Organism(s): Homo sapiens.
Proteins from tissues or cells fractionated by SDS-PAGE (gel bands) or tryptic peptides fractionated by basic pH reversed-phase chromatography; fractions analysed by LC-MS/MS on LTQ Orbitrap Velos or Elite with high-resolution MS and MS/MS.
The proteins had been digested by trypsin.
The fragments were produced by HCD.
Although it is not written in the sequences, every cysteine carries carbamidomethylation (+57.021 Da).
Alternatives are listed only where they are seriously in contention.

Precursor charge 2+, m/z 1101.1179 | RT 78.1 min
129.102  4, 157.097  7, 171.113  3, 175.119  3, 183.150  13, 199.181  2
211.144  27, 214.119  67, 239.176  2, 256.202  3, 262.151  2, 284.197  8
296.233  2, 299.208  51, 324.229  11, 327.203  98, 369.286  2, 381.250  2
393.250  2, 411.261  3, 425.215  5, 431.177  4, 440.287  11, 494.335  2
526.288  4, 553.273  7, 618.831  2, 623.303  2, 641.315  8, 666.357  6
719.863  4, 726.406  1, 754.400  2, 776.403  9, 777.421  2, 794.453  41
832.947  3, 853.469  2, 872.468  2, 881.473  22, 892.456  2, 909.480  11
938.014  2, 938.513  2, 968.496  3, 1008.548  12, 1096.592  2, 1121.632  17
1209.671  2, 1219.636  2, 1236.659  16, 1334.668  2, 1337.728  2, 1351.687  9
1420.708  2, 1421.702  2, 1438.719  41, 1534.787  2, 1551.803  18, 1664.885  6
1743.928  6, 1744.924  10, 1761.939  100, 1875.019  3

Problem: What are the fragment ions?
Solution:
  175.12 y1
  262.15 y2
  425.22 y3
  553.27 y4
  666.36 y5
  794.45 y6
  909.48 y7
  1008.55 y8
  1121.63 y9
  1236.66 y10
  618.83 y10++
  1351.69 y11
  1438.72 y12
  719.86 y12++
  1551.80 y13
  776.40 y13++
  1664.89 y14
  832.95 y14++
  1761.94 y15
  881.47 y15++
  1875.02 y16
  938.01 y16++
  157.10 b1
  214.12 b2
  327.20 b3
  440.29 b4
  777.42 y6-NH3
  892.46 y7-NH3
  1219.64 y10-NH3
  1334.67 y11-NH3
  1420.71 y12-H2O
  1421.70 y12-NH3
  1534.79 y13-NH3
  1743.93 y15-H2O
  1744.92 y15-NH3
  872.47 y15-H2O++
  129.10 a1
  299.21 a3
  171.11 internal GL
  183.15 internal IP-CO
  211.14 internal IP
  284.20 internal GLI
  324.23 internal LIP
  381.25 internal GLIP
  411.26 internal PLIS
  431.18 internal ISDD
  526.29 internal PLISD
  641.32 internal PLISDD
  938.51 y16++ isotope

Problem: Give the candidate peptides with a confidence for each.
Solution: (carb)-LGLIPLISDDIVDKLQYSR
P(correct): 0.99
Lower-ranked matches: nothing close

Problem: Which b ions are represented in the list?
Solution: b1, b2, b3 and b4.